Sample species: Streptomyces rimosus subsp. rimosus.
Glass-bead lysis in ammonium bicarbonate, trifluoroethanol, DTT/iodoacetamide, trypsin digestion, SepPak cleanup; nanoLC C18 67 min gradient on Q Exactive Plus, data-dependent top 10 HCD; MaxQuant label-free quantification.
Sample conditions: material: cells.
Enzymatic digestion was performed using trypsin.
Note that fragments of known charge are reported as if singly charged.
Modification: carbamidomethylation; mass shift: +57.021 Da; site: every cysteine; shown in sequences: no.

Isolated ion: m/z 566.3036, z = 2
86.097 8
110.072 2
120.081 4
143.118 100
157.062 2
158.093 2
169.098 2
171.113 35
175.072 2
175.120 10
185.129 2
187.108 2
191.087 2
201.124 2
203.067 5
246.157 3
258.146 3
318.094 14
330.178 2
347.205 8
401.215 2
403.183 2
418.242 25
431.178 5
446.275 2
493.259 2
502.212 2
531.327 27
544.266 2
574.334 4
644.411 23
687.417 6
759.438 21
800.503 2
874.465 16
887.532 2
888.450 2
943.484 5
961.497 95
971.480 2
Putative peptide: AVSDDLLATAR (confidence 0.99)
Elemental formula: C47H82N14O18
Monoisotopic mass: 1130.5932 Da
Matched intensity: 91%
Bond coverage: 9 of 10
Protein match: Chaperonin GroEL (groL2, A0ABY3Z609)
Residues: 125-135
Neutral mass: 1130.593 Da
Stretches of unproven order: A1-V2
Peak annotations:
mz,ion
86.097,Imm-L/I
143.118,a2
158.093,y1-17
169.098,VS-18 internal
171.113,b2
175.072,SD-28 internal
175.120,y1
185.129,LA internal
187.108,VS internal
203.067,SD internal
246.157,y2
258.146,b3
318.094,SDD internal
330.178,y3-17
347.205,y3
401.215,y4-17
418.242,y4
431.178,SDDL internal
531.327,y5
644.411,y6
759.438,y7
874.465,y8
943.484,y9-18
961.497,y9